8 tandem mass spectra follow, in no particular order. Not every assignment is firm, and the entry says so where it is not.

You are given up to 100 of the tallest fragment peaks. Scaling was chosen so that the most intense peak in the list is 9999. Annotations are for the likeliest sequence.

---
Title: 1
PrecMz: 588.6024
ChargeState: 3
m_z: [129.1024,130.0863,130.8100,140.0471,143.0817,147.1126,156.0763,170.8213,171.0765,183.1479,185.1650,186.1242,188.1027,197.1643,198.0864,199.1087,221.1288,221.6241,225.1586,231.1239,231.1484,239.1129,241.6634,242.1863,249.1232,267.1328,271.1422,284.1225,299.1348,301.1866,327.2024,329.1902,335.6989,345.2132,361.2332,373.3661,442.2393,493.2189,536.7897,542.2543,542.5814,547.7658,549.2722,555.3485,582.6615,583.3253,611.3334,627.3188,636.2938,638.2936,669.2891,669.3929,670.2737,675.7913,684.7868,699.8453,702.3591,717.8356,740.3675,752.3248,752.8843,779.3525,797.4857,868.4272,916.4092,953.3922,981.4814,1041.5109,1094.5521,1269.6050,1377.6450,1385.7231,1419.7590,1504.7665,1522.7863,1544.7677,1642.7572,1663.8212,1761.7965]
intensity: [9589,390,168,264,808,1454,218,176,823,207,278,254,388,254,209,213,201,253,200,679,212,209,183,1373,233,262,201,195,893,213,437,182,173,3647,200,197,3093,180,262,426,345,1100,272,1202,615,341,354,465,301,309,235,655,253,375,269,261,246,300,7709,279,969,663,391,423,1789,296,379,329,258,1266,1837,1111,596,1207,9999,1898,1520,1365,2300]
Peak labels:
329.1902 → y3
442.2393 → y4
221.6241 → y4^2+
627.3188 → y6
740.3675 → y7
868.4272 → y9
981.4814 → y10
547.7658 → y11^2+
1377.6450 → y14
717.8356 → y15^2+
670.2737 → b8
953.3922 → b11
284.1225 → int. GP[+15.9949]P[+15.9949]
299.1348 → int. QGP[+15.9949]
Putative peptide: GGSQGP[+15.9949]P[+15.9949]GP[+15.9949]P[+15.9949]GAP[+15.9949]GQP[+15.9949]GPR [0.70]; alternatively another sequence or form [0.30]

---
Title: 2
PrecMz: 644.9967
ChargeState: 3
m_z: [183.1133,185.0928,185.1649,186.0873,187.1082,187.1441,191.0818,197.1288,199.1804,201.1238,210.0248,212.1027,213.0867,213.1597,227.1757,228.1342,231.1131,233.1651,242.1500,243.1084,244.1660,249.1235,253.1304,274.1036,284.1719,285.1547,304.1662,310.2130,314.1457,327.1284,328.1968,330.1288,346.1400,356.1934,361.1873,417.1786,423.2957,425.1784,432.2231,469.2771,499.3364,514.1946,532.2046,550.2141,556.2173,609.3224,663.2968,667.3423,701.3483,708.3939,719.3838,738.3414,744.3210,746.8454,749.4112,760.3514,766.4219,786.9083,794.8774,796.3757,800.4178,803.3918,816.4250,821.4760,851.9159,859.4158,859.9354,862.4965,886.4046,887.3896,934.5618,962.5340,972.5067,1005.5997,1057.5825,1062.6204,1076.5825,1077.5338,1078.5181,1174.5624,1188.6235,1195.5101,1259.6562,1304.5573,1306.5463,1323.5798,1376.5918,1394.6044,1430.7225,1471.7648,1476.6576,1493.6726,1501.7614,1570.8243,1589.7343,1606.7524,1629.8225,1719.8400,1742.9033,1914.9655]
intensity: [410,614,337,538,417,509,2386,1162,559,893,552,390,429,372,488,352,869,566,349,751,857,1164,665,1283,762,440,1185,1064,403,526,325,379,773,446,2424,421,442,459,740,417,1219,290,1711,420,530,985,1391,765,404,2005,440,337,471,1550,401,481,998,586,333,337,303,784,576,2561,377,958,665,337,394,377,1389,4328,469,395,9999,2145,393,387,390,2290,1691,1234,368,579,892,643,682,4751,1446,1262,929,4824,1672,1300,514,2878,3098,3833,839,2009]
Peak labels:
499.3364 → y4
1057.5825 → y9
1188.6235 → y10
1259.6562 → y11
1430.7225 → y13
1501.7614 → y14
786.9083 → y15^2+
1629.8225 → y16
1742.9033 → y17
191.0818 → b1
304.1662 → b2
361.1873 → b3
432.2231 → b4
242.1500 → int. LGA
243.1084 → int. AGN
310.2130 → int. IPV
314.1457 → int. AAGN
417.1786 → int. MPTS
Putative peptide: [+43.0058]-FLGAAGNAMPTSC[+57.0215]IPVKR [0.85]; alternatively another sequence or form [0.15]
Elemental formula: C83H137N25O24S2
From protein: UMOD/GP2/OIT3-like D8C domain-containing protein (NEMVEDRAFT_v1g239786, A7RPI5)

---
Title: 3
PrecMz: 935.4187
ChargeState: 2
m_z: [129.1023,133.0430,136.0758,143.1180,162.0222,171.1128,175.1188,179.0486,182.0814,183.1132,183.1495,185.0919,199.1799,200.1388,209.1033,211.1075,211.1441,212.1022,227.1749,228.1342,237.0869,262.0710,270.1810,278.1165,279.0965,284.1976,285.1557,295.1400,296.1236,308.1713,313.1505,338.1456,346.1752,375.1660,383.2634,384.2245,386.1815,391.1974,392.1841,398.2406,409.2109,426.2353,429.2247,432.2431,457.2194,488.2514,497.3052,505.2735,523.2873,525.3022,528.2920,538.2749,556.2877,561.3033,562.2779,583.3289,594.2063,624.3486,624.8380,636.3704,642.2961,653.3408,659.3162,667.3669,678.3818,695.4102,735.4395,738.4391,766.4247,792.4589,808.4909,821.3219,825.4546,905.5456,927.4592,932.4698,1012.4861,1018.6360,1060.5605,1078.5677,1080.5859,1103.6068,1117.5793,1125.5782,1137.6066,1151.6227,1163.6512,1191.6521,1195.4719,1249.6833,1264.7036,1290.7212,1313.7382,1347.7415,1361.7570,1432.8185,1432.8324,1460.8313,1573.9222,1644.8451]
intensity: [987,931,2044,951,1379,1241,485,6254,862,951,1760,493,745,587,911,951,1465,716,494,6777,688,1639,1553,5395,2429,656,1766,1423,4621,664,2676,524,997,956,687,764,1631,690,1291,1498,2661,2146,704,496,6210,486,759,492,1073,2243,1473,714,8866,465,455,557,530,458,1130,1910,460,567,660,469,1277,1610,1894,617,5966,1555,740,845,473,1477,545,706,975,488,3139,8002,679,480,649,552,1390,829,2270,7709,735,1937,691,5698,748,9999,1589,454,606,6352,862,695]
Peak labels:
179.0486 → y1
278.1165 → y2
391.1974 → y3
228.1342 → b2
821.3219 → b7
1195.4719 → b10
211.1075 → b2-NH3
200.1388 → a2
133.0430 → Imm-C(cam)
136.0758 → Imm-Y
Putative peptide: INFDDTDPNYLNGLVC[+57.0215] [0.80]; alternatively another sequence or form [0.20]

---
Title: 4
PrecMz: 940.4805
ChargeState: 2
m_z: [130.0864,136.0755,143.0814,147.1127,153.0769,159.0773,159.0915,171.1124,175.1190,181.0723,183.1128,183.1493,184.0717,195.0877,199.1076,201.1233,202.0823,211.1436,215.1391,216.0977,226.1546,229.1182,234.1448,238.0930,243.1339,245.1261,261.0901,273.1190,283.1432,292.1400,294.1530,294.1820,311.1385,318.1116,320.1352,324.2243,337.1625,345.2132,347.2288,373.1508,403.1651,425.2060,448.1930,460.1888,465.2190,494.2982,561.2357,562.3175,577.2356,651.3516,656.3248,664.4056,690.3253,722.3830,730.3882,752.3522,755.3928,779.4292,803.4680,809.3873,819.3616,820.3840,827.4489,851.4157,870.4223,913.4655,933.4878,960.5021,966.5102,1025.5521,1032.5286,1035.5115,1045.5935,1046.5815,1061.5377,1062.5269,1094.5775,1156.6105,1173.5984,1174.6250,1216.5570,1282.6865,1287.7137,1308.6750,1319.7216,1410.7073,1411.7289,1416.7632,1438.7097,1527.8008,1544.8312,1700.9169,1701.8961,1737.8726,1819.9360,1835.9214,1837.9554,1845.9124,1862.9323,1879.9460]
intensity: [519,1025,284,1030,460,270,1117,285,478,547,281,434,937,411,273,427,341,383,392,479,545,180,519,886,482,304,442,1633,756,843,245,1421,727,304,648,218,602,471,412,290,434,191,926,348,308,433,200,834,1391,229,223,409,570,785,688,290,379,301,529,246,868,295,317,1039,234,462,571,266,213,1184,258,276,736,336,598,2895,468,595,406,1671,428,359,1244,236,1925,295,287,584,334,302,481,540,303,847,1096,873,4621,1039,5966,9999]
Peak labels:
147.1127 → y1
294.1820 → y2
494.2982 → y4
664.4056 → y6
779.4292 → y7
1094.5775 → y10
1319.7216 → y12
1737.8726 → y16
143.0814 → b1
403.1651 → b3
460.1888 → b4
561.2357 → b5
1216.5570 → b11
130.0864 → y1-NH3
651.3516 → y12-H2O^2+
730.3882 → y14-H2O^2+
1879.9460 → prec
Putative peptide: [+43.0058]-VMEGTPKDTVDVASLFK [0.40]; alternatively another sequence or form [0.60]

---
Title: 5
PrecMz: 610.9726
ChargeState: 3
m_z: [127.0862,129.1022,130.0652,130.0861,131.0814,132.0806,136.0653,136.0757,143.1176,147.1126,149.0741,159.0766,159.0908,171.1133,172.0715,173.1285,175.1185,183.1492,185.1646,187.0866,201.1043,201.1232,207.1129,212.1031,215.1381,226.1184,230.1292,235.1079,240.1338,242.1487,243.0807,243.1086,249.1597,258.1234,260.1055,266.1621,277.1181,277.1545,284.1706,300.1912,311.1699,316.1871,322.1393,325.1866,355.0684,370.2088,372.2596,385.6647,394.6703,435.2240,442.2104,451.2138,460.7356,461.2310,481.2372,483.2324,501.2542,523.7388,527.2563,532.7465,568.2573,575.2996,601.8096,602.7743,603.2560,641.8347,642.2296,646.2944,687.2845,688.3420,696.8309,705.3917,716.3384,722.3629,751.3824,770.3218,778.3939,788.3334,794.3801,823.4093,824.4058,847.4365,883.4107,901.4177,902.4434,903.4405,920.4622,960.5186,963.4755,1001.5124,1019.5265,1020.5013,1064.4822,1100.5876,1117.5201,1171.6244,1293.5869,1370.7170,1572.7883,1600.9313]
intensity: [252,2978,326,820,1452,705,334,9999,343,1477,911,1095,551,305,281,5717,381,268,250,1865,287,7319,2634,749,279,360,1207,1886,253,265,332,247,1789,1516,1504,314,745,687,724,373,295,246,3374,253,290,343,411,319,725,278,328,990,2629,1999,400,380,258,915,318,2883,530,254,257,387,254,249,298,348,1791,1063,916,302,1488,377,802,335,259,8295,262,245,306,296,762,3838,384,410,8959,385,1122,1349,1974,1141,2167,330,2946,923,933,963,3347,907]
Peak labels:
147.1126 → y1
372.2596 → y3
1001.5124 → y8
501.2542 → y8^2+
1100.5876 → y9
1171.6244 → y10
1370.7170 → y12
751.3824 → y13^2+
1572.7883 → y14
258.1234 → b2
129.1022 → y1-H2O
130.0861 → y1-NH3
641.8347 → y11-NH3^2+
778.3939 → y14-NH3^2+
230.1292 → a2
136.0757 → Imm-Y
159.0908 → Imm-W
Putative peptide: AWAMAQAVTHYNNPKK as its M+1 isotope [0.65]; alternatively another sequence or form [0.35]

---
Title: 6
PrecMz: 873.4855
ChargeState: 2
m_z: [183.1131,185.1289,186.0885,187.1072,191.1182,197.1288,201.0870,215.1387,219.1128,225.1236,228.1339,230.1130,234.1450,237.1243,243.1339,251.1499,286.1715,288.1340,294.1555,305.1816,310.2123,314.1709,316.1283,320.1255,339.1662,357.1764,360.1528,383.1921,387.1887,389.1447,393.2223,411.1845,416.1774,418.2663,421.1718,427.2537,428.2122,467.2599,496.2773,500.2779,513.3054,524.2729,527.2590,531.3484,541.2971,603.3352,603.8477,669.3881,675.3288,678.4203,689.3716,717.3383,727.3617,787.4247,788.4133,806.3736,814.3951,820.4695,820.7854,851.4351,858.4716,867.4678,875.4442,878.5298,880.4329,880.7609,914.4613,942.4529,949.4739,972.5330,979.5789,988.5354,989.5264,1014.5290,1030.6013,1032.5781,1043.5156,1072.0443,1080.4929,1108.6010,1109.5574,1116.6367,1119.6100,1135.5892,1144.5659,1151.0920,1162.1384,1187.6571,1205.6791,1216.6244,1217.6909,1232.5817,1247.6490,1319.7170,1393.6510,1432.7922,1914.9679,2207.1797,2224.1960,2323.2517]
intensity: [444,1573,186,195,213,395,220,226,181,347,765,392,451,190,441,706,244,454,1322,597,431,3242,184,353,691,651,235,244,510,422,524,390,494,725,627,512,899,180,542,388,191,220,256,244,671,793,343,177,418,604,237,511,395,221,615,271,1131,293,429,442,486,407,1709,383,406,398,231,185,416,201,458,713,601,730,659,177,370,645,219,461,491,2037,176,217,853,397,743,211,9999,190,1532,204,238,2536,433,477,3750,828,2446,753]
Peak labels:
234.1450 → y2
305.1816 → y3
418.2663 → y4
531.3484 → y5
678.4203 → y6
878.5298 → y8
979.5789 → y9
1205.6791 → y11
603.3352 → y11^2+
1319.7170 → y12
1432.7922 → y13
185.1289 → b2
314.1709 → b3
427.2537 → b4
541.2971 → b5
1187.6571 → y11-H2O
524.2729 → b5-NH3
286.1715 → a3
513.3054 → a5
339.1662 → int. ELN-H2O
357.1764 → int. ELN
428.2122 → int. AELN
675.3288 → int. PETSLF
Putative peptide: LAELNPETSLFIIASK [0.99]
Elemental formula: C80H132N18O25
From protein: Glucose-6-phosphate isomerase (NEMVEDRAFT_v1g189712, A7SGU1)

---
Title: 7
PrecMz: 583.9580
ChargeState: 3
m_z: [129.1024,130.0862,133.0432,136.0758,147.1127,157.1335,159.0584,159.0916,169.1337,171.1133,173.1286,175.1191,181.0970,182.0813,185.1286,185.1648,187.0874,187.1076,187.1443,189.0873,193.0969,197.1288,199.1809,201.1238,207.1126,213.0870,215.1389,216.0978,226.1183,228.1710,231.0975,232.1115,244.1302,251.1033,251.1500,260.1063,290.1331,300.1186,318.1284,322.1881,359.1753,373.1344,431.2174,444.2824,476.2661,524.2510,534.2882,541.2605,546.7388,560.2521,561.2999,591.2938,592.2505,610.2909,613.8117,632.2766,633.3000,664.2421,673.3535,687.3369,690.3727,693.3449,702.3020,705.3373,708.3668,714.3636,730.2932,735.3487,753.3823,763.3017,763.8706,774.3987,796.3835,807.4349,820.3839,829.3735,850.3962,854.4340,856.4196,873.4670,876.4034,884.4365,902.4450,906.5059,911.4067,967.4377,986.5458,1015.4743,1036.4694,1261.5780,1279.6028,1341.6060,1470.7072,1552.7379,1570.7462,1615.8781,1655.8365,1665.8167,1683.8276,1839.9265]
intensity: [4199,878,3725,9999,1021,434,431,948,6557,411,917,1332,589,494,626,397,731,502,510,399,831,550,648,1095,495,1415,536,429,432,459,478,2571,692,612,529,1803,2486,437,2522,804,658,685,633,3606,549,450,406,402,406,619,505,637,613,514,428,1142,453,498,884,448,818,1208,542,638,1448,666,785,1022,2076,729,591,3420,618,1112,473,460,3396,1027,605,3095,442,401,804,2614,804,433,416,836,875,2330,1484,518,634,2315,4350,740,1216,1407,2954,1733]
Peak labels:
147.1127 → y1
444.2824 → y4
673.3535 → y6
774.3987 → y7
873.4670 → y8
986.5458 → y9
753.3823 → y13^2+
187.1076 → b2
244.1302 → b3
632.2766 → b6
763.3017 → b7
876.4034 → b8
129.1024 → y1-H2O
130.0862 → y1-NH3
228.1710 → y2-H2O
226.1183 → b3-H2O
133.0432 → Imm-C(cam)
Putative peptide: VSGVEC[+57.0215]MIVTNDPTVK as its M+1 isotope [0.99]
Elemental formula: C73H125N19O26S2
From protein: methylcrotonoyl-CoA carboxylase (NEMVEDRAFT_v1g204823, A7S0B5)

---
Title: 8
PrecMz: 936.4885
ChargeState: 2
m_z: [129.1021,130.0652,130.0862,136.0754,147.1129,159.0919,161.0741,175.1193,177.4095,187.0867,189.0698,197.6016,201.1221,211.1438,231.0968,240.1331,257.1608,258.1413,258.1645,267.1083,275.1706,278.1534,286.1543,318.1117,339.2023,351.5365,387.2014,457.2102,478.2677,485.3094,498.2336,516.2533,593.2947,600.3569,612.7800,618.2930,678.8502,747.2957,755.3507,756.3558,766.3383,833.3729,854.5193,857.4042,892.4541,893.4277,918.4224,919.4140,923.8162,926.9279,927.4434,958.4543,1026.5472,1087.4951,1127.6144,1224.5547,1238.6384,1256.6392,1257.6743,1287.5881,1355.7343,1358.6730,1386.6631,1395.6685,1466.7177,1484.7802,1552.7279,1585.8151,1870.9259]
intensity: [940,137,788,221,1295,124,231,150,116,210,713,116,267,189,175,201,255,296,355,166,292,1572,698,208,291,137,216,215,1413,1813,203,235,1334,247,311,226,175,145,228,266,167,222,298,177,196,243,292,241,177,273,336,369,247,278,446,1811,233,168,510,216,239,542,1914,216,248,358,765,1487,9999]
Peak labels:
147.1129 → y1
275.1706 → y2
485.3094 → y4
854.5193 → y7
1127.6144 → y10
1355.7343 → y12
1484.7802 → y13
1585.8151 → y14
286.1543 → b2
387.2014 → b3
1287.5881 → b11
1386.6631 → b12
129.1021 → y1-H2O
130.0862 → y1-NH3
257.1608 → y2-H2O
258.1413 → y2-NH3
1238.6384 → y11-H2O
498.2336 → b4-H2O
1358.6730 → a12
339.2023 → int. PLQ
159.0919 → Imm-W
Putative peptide: VWTEVETGDRNVPLQK as its M+1 isotope [0.99]
Elemental formula: C82H131N23O27
From protein: Uncharacterized protein (NEMVEDRAFT_v1g223033, A7T6J3)

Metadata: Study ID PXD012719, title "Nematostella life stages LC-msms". Sample source (organism): Nematostella vectensis. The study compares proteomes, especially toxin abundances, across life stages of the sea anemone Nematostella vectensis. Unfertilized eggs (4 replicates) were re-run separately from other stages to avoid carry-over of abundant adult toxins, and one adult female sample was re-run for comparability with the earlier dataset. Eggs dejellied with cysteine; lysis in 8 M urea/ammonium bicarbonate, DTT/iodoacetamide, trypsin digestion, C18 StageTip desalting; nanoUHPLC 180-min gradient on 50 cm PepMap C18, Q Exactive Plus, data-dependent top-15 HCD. Enzymatic digestion was performed using trypsin. The peak lists were processed by MaxQuant, which moves fragments of known charge to their 1+ m/z.